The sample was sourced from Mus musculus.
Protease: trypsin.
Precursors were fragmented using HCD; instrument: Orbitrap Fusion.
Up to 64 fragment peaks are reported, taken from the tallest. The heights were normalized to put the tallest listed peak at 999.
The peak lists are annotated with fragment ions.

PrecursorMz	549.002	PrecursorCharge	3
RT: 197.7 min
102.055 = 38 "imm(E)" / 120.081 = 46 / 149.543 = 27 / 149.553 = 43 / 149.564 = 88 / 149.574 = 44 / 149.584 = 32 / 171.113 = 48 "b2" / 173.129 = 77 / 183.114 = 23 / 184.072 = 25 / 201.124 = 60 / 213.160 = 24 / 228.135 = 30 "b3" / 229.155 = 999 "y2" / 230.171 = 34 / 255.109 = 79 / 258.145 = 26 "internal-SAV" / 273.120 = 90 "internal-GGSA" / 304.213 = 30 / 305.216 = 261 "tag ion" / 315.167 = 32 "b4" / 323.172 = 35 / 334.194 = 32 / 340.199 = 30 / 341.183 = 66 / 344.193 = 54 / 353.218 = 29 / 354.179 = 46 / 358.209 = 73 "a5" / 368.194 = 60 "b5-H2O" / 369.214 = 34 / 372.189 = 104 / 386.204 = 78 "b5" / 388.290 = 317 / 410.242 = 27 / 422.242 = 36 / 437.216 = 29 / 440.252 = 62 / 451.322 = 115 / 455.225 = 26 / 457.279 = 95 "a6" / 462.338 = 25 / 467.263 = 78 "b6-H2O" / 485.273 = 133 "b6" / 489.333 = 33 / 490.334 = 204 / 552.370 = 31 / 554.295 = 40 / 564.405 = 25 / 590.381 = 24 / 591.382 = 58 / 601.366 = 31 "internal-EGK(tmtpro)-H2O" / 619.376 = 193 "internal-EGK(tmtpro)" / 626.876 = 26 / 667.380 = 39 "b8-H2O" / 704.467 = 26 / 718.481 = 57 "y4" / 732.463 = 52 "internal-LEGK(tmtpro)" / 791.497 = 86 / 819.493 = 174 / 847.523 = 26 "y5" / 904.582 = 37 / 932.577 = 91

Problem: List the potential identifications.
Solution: LGGSAVISLEGK(tmtpro)PL [very strong, 99%]

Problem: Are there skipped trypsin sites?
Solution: Missed cleavages: none.

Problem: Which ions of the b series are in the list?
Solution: b2, b3, b4, b5 and b6.